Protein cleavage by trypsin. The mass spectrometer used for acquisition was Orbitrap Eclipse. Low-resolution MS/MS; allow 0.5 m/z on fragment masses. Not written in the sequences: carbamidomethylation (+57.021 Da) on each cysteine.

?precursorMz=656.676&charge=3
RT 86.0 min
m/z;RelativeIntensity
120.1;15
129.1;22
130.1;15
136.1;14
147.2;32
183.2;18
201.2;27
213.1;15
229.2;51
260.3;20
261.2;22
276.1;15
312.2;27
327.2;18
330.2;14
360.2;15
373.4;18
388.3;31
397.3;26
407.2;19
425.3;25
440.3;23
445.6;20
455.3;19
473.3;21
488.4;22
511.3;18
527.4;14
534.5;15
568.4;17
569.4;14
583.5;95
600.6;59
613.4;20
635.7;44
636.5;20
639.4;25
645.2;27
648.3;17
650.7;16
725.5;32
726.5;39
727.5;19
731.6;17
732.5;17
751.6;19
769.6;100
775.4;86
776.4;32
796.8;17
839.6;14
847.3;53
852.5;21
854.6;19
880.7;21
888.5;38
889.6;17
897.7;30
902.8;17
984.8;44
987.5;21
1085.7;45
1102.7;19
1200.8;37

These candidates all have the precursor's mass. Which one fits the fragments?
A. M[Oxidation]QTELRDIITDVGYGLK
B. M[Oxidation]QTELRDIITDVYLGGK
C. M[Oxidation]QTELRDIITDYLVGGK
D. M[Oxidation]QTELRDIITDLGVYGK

The answer is C, M[Oxidation]QTELRDIITDYLVGGK. How many b and y ions match? 13 for A, 13 for B, 15 for C and 11 for D.

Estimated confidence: 99%
Interpreted peaks: [(120.1, "a1"), (129.1, "y1-H2O"), (136.1, "imm. Y"), (147.2, "y1"), (261.2, "y3"), (276.1, "b2"), (360.2, "y4"), (388.3, "b6++"), (445.6, "b7++"), (455.3, "y5-H2O"), (473.3, "y5"), (636.5, "y6"), (650.7, "parent-H2O+++"), (751.6, "y7"), (775.4, "b6"), (776.4, "b6 iso1"), (847.3, "y15++"), (852.5, "y8"), (854.6, "b14++")]